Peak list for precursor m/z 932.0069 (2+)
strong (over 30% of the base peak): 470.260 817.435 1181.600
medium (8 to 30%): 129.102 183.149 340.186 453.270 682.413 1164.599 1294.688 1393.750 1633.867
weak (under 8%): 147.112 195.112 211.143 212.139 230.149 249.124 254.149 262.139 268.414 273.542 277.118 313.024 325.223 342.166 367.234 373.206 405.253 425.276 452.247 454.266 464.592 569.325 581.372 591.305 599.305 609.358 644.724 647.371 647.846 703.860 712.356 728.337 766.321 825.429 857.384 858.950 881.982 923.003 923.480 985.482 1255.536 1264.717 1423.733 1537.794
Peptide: TKPIELPVKEEEPPEK
Est. probability: 0.99
Molecular formula: C84H139N19O28
Protein: SAP domain-containing ribonucleoprotein (SARNP, P82979)
Protein's organism: Homo sapiens
Labelled peaks: y1 = 147.112; y3 = 373.206; y4 = 470.260; y5 = 599.305; y6 = 728.337; y7 = 857.384; y8 = 985.482; y10 = 1181.600; y10^2+ = 591.305; y11 = 1294.688; y11^2+ = 647.846; y12 = 1423.733; y14 = 1633.867; y14^2+ = 817.435; b2 = 230.149; b5 = 569.325; b6 = 682.413; b11 = 1264.717; b12 = 1393.750; b15^2+ = 858.950; y1-18 = 129.102; y4-18 = 452.247; y12-17^2+ = 703.860; b2-18 = 212.139; parent-18^2+ = 923.003; parent-17^2+ = 923.480; int(PI-28) = 183.149; int(PP) = 195.112; int(PI) = 211.143; int(PVK) = 325.223; int(PIE) = 340.186; int(PIEL) = 453.270; int(PVKE) = 454.266

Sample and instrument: The sample was sourced from Homo sapiens. The experiment used HCD for fragmentation.